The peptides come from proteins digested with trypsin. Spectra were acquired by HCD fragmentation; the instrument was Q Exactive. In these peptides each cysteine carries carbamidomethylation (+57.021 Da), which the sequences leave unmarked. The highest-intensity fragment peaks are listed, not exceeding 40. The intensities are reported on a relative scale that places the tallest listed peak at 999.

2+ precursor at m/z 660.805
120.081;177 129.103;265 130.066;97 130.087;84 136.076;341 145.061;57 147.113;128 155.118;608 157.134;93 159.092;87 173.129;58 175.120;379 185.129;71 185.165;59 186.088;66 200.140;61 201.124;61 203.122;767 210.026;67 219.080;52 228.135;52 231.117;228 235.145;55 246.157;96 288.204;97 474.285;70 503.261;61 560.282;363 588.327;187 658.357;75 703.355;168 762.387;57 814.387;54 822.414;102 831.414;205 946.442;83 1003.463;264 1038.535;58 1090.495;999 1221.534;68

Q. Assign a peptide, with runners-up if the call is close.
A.
#1 VMSGDQDNWLR (prob. 99%)

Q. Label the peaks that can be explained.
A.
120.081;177 [n/a] 129.103;265 [n/a] 130.066;97 [n/a] 130.087;84 [n/a] 136.076;341 [n/a] 145.061;57 [int(SG)] 147.113;128 [n/a] 155.118;608 [n/a] 157.134;93 [n/a] 159.092;87 [imm(W)] 173.129;58 [n/a] 175.120;379 [y1] 185.129;71 [n/a] 185.165;59 [n/a] 186.088;66 [n/a] 200.140;61 [n/a] 201.124;61 [n/a] 203.122;767 [a2] 210.026;67 [n/a] 219.080;52 [int(MS)] 228.135;52 [n/a] 231.117;228 [b2] 235.145;55 [n/a] 246.157;96 [n/a] 288.204;97 [y2] 474.285;70 [y3] 503.261;61 [n/a] 560.282;363 [n/a] 588.327;187 [y4] 658.357;75 [n/a] 703.355;168 [y5] 762.387;57 [n/a] 814.387;54 [y6-17] 822.414;102 [n/a] 831.414;205 [y6] 946.442;83 [y7] 1003.463;264 [y8] 1038.535;58 [n/a] 1090.495;999 [y9] 1221.534;68 [y10]